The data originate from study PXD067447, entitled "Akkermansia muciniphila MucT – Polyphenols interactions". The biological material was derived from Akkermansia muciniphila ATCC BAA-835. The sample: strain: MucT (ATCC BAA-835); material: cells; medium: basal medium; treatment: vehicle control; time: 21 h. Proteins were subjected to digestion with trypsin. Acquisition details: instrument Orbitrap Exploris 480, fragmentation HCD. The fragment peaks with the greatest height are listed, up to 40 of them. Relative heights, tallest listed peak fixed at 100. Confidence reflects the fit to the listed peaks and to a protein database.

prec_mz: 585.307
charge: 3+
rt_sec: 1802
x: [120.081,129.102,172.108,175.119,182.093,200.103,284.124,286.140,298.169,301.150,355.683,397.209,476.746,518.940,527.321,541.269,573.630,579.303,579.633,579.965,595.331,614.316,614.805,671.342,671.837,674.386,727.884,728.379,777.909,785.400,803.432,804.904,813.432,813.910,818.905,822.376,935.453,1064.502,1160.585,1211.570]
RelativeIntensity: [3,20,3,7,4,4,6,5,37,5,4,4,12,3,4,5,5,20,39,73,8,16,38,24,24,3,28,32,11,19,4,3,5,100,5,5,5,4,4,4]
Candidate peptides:
1) QAVLDHCEELARTLR - fairly confident
Calculated monoisotopic mass: 1752.8941 Da | Share of listed intensity explained: 40% | Taxon: Akkermansia muciniphila | Observed mass: 1752.899 Da
Peaks accounted for: 579.965 is precursor-NH3 3+ iso1; 579.633 is precursor-NH3 3+; 728.379 is y12 2+; 671.837 is y11 2+; 579.303 is precursor-H2O 3+; 614.316 is y10 2+; 777.909 is y13 2+; 175.119 is y1; 813.432 is y14 2+; 182.093 is b2-H2O; 200.103 is b2; 172.108 is a2; 518.940 is y13 3+; 804.904 is y14-NH3 2+